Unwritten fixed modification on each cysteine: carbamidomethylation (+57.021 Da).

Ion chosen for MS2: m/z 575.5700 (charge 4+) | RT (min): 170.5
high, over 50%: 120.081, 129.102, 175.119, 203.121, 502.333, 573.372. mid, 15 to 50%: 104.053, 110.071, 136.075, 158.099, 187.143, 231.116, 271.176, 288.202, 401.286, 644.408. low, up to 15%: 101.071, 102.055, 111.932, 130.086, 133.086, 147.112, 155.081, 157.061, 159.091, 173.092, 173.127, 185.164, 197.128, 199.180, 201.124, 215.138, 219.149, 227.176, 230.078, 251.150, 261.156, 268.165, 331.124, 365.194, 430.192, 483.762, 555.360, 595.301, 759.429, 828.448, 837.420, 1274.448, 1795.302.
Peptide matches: {"MVINHLEKLFVTNDAATILR picked at isotope +1": "tentative", "MVINHLEKLFVTN(deam)DAATILR": "doubtful"}
The extra dalton could be deamidation or an isotope peak.
Protein match: T-complex protein 1 subunit theta (CCT8, P50990) | Residues: 55-74 | Taxon: Homo sapiens | Precursor neutral mass: 2298.251 Da (M+1 peak)
Peaks accounted for under the best match:
- E immonium, 102.055
- M immonium, 104.053
- H immonium, 110.071
- F immonium, 120.081
- int AT-H2O, 155.081
- int AT, 173.092
- int VT-CO, 173.127
- y1, 175.119
- int TI-CO, 187.143
- int TI-H2O, 197.128
- int IL-CO, 199.180
- int VT, 201.124
- a2, 203.121
- int TI, 215.138
- int IL, 227.176
- int ND, 230.078
- b2, 231.116
- int HL, 251.150
- y2-NH3, 271.176
- y2, 288.202
- int TND, 331.124
- int INH, 365.194
- y3, 401.286
- int VTND, 430.192
- y4, 502.333
- y5-H2O, 555.360
- y5, 573.372
- b5, 595.301
- y6, 644.408
- y7, 759.429
- b7, 837.420

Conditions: Sample source (organism): Homo sapiens. Recorded for this sample: material: primary fibroblasts; treatment: untreated control; extract: nuclear protein fraction; method: LC-MS/MS Q Exactive, data-dependent, label-free. Peptides were produced with trypsin as the protease. MS2 fragmentation method: HCD.